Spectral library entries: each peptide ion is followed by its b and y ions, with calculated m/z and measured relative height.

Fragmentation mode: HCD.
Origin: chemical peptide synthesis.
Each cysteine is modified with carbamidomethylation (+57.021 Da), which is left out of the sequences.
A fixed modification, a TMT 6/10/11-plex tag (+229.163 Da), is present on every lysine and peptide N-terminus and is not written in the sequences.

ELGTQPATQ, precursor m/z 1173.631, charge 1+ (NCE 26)
- 248.124,1 "y_2"
- 359.213,7 "b_1"
- 416.214,12 "y_4"
- 472.297,9 "b_2"
- 529.318,5 "b_3"
- 544.273,2 "y_5"
- 630.366,13 "b_4"
- 758.425,100 "b_5"
- 815.426,6 "y_8"
- 855.477,3 "b_6"
- 926.514,20 "b_7"
- 1027.562,32 "b_8"

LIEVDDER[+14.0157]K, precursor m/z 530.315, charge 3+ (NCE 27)
- 273.700,6 "y_2++"
- 338.221,100 "y_3++"
- 343.254,3 "b_1"
- 376.276,3 "y_1"
- 395.735,19 "y_4++"
- 456.338,2 "b_2"
- 502.782,3 "y_6++"
- 585.381,5 "b_3"
- 623.846,3 "y_8++"
- 799.476,6 "b_5"
- 914.503,23 "b_6"

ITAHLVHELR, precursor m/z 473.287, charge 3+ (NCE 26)
- 175.119,12 "y_1"
- 277.656,20 "y_4++"
- 288.203,25 "y_2"
- 326.703,100 "b_4++"
- 343.254,2 "b_1"
- 383.245,53 "b_5++"
- 417.246,12 "y_3"
- 432.779,17 "b_6++"
- 444.302,3 "b_2"
- 452.262,8 "y_7++"
- 501.308,9 "b_7++"
- 515.339,40 "b_3"
- 538.304,3 "y_9++"
- 554.305,62 "y_4"
- 565.830,22 "b_8++"
- 622.372,4 "b_9++"
- 652.398,35 "b_4"
- 653.373,63 "y_5"
- 765.482,7 "b_5"
- 766.457,23 "y_6"
- 864.550,8 "b_6"

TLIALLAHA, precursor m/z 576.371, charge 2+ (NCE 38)
- 227.114,100 "y_2"
- 298.151,20 "y_3"
- 331.218,10 "b_1"
- 411.235,4 "y_4"
- 444.302,21 "b_2"
- 524.319,1 "y_5"
- 531.847,3 "b_8++"
- 557.386,33 "b_3"
- 595.356,1 "y_6"
- 628.423,87 "b_4"
- 741.507,96 "b_5"
- 854.591,45 "b_6"
- 925.628,29 "b_7"